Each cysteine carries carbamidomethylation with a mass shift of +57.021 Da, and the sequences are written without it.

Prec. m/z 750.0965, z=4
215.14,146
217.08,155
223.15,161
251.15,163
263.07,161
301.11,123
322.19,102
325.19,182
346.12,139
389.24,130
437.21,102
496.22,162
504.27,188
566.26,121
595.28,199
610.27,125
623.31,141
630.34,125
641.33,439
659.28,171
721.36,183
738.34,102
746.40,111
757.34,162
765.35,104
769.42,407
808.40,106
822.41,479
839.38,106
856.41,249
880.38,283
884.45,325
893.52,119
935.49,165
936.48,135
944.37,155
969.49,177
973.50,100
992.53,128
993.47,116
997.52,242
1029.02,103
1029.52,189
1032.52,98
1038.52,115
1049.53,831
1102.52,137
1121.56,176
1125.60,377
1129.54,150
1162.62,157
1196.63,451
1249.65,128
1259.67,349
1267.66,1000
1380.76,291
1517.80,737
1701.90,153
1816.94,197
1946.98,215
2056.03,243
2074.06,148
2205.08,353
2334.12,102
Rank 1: NADM(+15.99)SEEMQEDAIHIAAGAIDKHDLEK
Match probability: 0.55
Not ruled out: NADMSEEM(+15.99)QEDAIHIAAGAIDKHDLEK [0.45]
Positional isomers that this scan does not fully resolve.
Source protein: Dynein light chain (DLC, Q94758) | Protein positions: 10-36 | Taxon: Schistosoma mansoni | Observed mass: 2996.357 Da
Annotation, assuming the first: 217.08: internal SE, 223.15: internal IH-CO, 251.15: internal IH, 263.07: internal DM(+15.99), 301.11: b3, 322.19: internal AIH, 346.12: internal SEE, 389.24: y3, 437.21: internal DAIH, 504.27: y4, 623.31: y5-H2O, 641.33: y5, 769.42: y6, 884.45: y7, 973.50: y18(2+), 997.52: y8, 1029.02: y19-NH3(2+), 1029.52: y19-NH3(2+) M+1, 1125.60: y10, 1196.63: y11, 1249.65: y12-H2O, 1267.66: y12, 1380.76: y13, 1517.80: y14, 1816.94: y17, 2056.03: y19-H2O, 2074.06: y19, 2205.08: y20, 2334.12: y21

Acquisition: The sample originates from Schistosoma mansoni. The sample: material: male head; time: adult, 45 days after mouse infection; sex: male. Digestion was done with trypsin.